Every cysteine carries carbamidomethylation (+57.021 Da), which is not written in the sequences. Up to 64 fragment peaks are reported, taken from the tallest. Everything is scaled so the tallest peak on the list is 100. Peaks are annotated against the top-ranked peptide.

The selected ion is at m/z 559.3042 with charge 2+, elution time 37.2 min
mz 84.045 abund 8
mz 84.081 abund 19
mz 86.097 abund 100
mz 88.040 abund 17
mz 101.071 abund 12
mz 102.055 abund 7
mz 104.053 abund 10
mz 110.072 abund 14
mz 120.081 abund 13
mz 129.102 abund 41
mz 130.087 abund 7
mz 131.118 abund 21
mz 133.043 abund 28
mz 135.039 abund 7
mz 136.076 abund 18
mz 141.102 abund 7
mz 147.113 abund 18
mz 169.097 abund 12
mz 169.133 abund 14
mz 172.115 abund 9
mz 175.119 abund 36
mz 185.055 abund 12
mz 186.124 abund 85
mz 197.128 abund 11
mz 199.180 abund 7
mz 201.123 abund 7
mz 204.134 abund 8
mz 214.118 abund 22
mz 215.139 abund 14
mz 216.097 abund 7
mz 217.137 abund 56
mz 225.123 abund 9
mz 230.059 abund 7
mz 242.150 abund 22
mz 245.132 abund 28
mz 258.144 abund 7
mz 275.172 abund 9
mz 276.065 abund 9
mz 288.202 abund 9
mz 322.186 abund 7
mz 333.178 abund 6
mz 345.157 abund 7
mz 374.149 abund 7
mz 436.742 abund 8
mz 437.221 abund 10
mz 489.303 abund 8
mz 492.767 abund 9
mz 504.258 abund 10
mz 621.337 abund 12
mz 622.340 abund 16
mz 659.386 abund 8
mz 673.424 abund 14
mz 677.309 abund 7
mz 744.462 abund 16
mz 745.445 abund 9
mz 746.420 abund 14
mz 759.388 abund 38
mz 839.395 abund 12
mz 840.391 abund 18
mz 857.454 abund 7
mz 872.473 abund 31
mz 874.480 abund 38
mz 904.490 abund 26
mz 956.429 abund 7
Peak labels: {"86.097": "Imm-L/I", "186.124": "a2", "129.102": "y1-H2O", "133.043": "Imm-C(cam)", "904.490": "y8", "214.118": "b2", "84.081": "Imm-K-NH3", "147.113": "y1", "744.462": "y7", "673.424": "y6", "101.071": "Imm-Q", "275.172": "y2", "489.303": "y4", "84.045": "Imm-Q-NH3", "130.087": "y1-NH3", "258.144": "y2-NH3", "345.157": "internal-CAI", "374.149": "b3"}
Sequence: NVCAIATIQK (prob. 99%)
Formula: C47H84N14O15S
Calculated monoisotopic mass: 1116.5961 Da
Bonds covered: 6 of 9
Order not fixed by the main ion series: N1-V2, I5-A6, T7-I8

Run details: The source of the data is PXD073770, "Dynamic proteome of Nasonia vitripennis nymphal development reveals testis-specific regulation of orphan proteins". The analysed material came from Nasonia vitripennis. Proteolysis was carried out with trypsin. The instrument in this experiment was Q Exactive HF.